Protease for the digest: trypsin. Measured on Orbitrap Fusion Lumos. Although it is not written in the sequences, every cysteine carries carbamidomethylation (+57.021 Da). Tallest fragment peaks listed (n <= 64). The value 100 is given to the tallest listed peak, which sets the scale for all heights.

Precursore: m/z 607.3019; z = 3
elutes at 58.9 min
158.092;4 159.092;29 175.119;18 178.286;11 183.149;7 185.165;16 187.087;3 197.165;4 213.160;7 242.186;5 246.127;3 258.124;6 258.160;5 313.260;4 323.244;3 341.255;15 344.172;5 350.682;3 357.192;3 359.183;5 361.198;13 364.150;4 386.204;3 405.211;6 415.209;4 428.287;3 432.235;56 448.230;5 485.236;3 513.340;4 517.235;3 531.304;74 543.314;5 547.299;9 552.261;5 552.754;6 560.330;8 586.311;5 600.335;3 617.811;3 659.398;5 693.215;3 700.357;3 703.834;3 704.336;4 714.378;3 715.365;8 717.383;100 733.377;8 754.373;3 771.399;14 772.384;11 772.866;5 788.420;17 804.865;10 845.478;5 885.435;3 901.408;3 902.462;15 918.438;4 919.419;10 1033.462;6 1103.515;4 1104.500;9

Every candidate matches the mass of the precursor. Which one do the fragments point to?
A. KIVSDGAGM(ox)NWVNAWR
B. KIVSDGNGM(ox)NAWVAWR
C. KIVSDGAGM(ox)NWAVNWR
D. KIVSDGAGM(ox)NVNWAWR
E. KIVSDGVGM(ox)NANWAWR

B; KIVSDGNGM(ox)NAWVAWR. The matched b and y ions number 8 for A, 18 for B, 7 for C, 8 for D and 8 for E.

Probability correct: 99%
Ions assigned:
175.119: y1
361.198: y2
432.235: y3
531.304: y4
717.383: y5
788.420: y6
902.462: y7
242.186: b2
341.255: b3
428.287: b4
543.314: b5
600.335: b6
714.378: b7
771.399: b8
386.204: b8²⁺
918.438: b9
1103.515: b11
552.261: b11²⁺
158.092: y1-NH3
344.172: y2-NH3
415.209: y3-NH3
700.357: y5-NH3
350.682: y5-NH3²⁺
885.435: y7-NH3
323.244: b3-H2O
754.373: b8-NH3
901.408: b9-NH3
313.260: a3
185.165: int IV-CO
213.160: int IV
258.124: int AW
357.192: int AWV
159.092: imm(W)